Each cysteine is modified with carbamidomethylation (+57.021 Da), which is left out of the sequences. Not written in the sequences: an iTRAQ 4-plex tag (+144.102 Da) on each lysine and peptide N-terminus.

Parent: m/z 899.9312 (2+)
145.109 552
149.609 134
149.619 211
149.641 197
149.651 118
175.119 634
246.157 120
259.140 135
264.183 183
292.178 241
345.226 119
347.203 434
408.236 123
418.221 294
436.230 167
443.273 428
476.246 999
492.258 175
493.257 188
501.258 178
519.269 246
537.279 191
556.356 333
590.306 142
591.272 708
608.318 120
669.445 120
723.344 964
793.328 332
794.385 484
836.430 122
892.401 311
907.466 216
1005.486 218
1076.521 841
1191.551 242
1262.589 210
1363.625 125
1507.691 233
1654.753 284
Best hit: FGSTADALVSDDEATR (99%)
Molecular formula: C72[13C]3H119N20[15N]O30; Calculated monoisotopic mass: 1797.8503 Da; Mass error: -1.3 ppm; Intensity explained: 77%; Species: Mus musculus; Measured neutral mass: 1797.848 Da; Stretches of unproven order: G2-S3, S10-D11, A14-T15
Peak annotations: 175.119 y1, 347.203 y3, 476.246 y4, 591.272 y5, 793.328 y7, 892.401 y8, 1005.486 y9, 1076.521 y10, 1191.551 y11, 1262.589 y12, 1363.625 y13, 1507.691 y15, 292.178 b1, 436.230 b3, 537.279 b4, 608.318 b5, 723.344 b6, 794.385 b7, 907.466 b8, 259.140 y2-NH3, 418.221 b3-H2O, 519.269 b4-H2O, 590.306 b5-H2O, 264.183 a1, 408.236 a3, 145.109 cleaved tag

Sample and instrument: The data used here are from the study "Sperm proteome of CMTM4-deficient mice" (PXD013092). The specimen is from Mus musculus. Conditions of this sample: material: sperm; itraq mix: Cmtm4 knockout and wild type. The protein sample was treated with trypsin for digestion. The mass spectrometer used for acquisition was Q Exactive.